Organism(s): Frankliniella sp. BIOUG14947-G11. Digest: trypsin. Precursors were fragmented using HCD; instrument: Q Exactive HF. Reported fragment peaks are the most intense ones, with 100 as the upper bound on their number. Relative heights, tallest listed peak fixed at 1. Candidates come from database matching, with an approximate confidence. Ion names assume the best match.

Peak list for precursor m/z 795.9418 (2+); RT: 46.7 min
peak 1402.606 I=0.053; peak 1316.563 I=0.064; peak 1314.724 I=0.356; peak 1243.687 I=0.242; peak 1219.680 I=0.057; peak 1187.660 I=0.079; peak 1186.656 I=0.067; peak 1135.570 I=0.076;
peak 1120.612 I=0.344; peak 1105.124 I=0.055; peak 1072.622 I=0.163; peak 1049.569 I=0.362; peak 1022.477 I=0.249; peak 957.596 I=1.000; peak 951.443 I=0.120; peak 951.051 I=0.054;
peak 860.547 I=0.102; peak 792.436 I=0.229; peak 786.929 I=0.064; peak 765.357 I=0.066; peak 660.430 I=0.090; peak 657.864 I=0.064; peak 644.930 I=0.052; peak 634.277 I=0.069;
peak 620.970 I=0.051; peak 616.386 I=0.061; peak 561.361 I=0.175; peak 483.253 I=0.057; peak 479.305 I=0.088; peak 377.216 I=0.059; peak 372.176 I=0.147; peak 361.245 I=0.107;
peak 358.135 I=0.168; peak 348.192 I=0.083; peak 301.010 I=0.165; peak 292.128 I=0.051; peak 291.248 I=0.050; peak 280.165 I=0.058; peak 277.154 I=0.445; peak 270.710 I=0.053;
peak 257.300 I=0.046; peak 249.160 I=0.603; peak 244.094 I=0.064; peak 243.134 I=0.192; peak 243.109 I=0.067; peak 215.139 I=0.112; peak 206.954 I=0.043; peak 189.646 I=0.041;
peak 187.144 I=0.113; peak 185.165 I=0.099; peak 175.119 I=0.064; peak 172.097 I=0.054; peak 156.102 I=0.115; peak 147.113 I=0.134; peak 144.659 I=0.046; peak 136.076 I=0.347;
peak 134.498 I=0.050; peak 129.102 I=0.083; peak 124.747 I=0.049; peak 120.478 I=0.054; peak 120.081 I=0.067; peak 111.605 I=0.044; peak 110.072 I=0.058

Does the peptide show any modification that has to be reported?
Yes, it bears lactylation on K11.

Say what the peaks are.
147.113  y(1)
361.245  y(3)
561.361  y(4)
660.430  y(5)
860.547  y(7)
957.596  y(8)
479.305  y(8)^2+
1072.622  y(9)
1186.656  y(10)
1243.687  y(11)
1314.724  y(12)
657.864  y(12)^2+
277.154  b(2)
348.192  b(3)
634.277  b(6)
129.102  y(1)-H2O
249.160  a(2)
786.929  precursor-H2O^2+
187.144  internal-TI-CO
215.139  internal-TI
243.109  internal-AGN
292.128  internal-YAG
358.135  internal-AGND
136.076  imm Y
1187.660  y(10) M+1

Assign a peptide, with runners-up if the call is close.
LYAGNDPSLVK(+72.02)TIK [fairly high, 90%]

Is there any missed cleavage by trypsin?
None present.

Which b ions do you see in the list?
b2, b3 and b6.

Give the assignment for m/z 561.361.
m/z 561.361 is labelled y(4), which refers to the last 4 residues (KTIK), charge 1+.